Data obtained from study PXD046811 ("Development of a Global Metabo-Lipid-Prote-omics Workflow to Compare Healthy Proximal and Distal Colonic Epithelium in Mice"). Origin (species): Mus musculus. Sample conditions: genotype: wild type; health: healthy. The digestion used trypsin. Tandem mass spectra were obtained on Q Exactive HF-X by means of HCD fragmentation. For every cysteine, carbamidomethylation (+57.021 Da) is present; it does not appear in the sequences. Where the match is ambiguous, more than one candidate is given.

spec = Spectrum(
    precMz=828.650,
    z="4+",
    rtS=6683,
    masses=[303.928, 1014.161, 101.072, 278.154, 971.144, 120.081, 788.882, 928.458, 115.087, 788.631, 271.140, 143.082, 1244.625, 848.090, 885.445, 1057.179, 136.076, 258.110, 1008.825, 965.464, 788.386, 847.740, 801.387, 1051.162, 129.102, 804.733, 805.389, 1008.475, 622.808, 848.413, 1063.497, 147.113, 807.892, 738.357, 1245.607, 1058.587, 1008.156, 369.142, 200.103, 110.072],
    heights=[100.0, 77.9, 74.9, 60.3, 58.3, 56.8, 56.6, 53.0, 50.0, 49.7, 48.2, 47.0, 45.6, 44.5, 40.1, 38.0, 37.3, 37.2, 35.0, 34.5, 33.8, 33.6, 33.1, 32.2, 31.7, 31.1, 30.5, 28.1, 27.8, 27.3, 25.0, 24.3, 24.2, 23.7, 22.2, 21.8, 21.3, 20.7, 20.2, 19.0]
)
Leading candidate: AAQEQELESLREQLASVNHN[+0.9840]IEEVEADMK
Certainty: doubtful
Lower-ranked matches: AAQEQELESLREQLASVN[+0.9840]HNIEEVEADMK, doubtful
Positional isomers that this scan does not fully resolve.
Matched peaks, assuming the first: 147.113 y1, 278.154 y2, 1063.497 y9, 738.357 y19(3+), 1057.179 y27(3+), 143.082 b2, 271.140 b3, 129.102 y1-H2O, 115.087 a2, 101.072 imm. Q, 110.072 imm. H